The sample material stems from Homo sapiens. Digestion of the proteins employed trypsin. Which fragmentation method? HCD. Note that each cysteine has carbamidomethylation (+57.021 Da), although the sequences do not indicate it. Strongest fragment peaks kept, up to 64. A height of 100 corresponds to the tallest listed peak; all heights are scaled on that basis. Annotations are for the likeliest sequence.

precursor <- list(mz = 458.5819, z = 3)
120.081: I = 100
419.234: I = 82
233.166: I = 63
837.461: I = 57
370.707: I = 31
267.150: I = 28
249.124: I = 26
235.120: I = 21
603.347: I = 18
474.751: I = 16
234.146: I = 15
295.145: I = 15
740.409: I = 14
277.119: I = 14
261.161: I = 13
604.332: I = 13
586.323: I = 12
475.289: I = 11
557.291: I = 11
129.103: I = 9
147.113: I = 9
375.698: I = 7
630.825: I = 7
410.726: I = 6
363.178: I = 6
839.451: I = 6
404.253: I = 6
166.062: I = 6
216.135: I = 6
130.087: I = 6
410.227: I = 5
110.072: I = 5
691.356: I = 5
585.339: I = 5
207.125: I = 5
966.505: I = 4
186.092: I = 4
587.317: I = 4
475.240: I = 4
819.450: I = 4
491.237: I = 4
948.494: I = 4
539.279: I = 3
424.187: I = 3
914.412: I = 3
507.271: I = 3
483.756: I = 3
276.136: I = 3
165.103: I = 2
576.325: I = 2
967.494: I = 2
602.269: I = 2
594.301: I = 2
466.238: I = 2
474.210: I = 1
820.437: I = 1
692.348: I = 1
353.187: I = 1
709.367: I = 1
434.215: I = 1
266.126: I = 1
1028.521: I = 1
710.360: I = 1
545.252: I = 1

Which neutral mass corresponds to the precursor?
1372.724 Da, i.e. (m/z − 1.00728) × 3.

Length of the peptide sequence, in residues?
Residues: 12.

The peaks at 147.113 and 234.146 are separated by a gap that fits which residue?
Observed 87.033, residue mass 87.032, matched to serine (S).

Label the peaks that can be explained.
147.113: y1
234.146: y2
404.253: y4
475.289: y5
603.347: y6
740.409: y7
370.707: y7++
837.461: y8
419.234: y8++
966.505: y9
483.756: y9++
557.291: y10++
630.825: y11++
261.161: b2
129.103: y1-H2O
130.087: y1-NH3
216.135: y2-H2O
585.339: y6-H2O
586.323: y6-NH3
819.450: y8-H2O
820.437: y8-NH3
410.227: y8-H2O++
410.726: y8-NH3++
948.494: y9-H2O
474.751: y9-H2O++
475.240: y9-NH3++
233.166: a2
207.125: int(PH-CO)
235.120: int(PH)
249.124: int(FQ[Deamidated]-CO)
266.126: int(HQ)
267.150: int(FF-CO)
277.119: int(FQ[Deamidated])
295.145: int(FF)
363.178: int(PHQ)
424.187: int(FFQ[Deamidated])
434.215: int(PHQA)
491.237: int(PHQAG)
110.072: immonium H
120.081: immonium F

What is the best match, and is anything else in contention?
LFFQ[Deamidated]PHQAGLSK - 99%

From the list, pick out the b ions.
b2.